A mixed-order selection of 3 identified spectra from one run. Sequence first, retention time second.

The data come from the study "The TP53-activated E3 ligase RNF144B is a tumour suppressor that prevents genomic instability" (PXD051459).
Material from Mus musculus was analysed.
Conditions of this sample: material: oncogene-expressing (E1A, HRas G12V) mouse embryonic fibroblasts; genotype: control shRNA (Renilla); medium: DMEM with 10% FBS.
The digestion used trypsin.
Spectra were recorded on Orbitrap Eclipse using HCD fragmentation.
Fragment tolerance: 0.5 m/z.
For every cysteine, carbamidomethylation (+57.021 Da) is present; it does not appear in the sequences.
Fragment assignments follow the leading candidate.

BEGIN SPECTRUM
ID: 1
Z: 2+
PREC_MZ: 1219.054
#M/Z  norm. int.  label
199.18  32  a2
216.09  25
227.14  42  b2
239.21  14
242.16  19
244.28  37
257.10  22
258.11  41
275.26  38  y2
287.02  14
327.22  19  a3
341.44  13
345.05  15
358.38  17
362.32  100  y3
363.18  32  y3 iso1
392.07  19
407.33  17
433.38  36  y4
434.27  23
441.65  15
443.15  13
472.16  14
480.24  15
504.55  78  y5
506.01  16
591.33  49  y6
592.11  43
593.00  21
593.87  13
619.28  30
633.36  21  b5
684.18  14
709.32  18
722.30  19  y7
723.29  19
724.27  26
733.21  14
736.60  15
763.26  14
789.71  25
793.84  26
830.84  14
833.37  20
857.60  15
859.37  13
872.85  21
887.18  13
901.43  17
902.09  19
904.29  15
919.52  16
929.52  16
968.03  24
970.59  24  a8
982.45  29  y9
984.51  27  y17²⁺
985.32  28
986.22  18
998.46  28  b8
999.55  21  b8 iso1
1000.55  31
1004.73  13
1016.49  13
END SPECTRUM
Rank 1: ILQDYVEHQVDDEMMSAASQK (prob. 0.99)
Retention time: 74.5 min

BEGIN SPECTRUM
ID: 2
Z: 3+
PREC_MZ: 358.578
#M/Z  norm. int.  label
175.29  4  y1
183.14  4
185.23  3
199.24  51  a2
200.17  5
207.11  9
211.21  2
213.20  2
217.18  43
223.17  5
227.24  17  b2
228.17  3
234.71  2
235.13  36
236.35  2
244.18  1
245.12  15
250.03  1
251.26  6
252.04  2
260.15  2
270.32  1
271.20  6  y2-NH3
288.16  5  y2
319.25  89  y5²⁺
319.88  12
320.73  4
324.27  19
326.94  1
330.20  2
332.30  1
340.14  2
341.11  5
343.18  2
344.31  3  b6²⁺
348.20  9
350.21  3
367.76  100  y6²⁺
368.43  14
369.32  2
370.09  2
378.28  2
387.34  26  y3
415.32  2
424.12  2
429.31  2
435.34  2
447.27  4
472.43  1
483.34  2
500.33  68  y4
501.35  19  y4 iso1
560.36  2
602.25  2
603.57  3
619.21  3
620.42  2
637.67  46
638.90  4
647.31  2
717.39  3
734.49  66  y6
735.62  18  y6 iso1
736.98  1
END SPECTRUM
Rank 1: ILIPHLVIR (prob. 0.99)
Retention time: 62.6 min

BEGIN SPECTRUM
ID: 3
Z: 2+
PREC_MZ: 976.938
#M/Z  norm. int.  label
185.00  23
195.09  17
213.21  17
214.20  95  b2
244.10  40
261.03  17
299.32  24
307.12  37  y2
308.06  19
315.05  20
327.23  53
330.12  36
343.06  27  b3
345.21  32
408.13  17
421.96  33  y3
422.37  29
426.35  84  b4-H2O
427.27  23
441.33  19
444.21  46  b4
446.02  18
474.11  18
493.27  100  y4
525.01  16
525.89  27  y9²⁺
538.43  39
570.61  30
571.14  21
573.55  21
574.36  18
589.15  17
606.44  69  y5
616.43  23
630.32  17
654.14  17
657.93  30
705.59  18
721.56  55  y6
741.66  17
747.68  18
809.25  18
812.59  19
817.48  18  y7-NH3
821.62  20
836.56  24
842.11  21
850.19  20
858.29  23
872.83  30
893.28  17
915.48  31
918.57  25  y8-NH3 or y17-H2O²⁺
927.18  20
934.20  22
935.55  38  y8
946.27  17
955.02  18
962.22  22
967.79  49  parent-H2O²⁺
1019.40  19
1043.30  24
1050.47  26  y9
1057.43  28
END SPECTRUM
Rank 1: VNETVESGSDTLDLADCK (prob. 0.99)
Retention time: 54.3 min